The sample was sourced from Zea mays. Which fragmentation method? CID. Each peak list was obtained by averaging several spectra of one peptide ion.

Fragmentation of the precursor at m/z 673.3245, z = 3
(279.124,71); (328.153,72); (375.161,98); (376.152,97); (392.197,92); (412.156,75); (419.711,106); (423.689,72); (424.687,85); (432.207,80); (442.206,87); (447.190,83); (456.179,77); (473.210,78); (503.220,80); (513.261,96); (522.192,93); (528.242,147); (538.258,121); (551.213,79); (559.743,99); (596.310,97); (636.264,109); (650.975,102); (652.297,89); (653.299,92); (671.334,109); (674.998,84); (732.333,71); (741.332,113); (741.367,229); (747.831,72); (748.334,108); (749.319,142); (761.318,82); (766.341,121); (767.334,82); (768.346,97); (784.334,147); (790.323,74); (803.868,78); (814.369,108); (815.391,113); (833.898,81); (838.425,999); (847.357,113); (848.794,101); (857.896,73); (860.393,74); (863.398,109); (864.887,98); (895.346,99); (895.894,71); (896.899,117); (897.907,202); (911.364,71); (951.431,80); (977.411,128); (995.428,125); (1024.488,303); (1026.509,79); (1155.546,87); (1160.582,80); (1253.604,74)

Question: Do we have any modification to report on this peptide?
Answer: Negative.

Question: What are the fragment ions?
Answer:
741.367  y7
838.425  y8 +P
419.711  y8^2
1024.488  y9 +W
1155.546  y10 +M
814.369  y14^2
895.894  y15^2 +Y
538.258  b4
652.297  b5 +N
766.341  b6 +N
863.398  b7 +P
732.333  y13-NH3^2
951.431  y16-NH3^2
748.334  b6-H2O
749.319  b6-NH3
977.411  b8-NH3
376.152  internal FNN
473.210  internal FNNP
767.334  b6 13C

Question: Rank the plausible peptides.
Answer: VQYFNNPMWPGEAHSLK [99%]

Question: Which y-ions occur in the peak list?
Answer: y7, y8, y9, y10, y14 and y15.

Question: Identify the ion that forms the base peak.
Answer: That peak, m/z 838.425, is y8: the last 8 residues (PGEAHSLK), charge 1+.

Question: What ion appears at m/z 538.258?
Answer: The peak at m/z 538.258 belongs to b4, i.e. the first 4 residues (VQYF), charge 1+.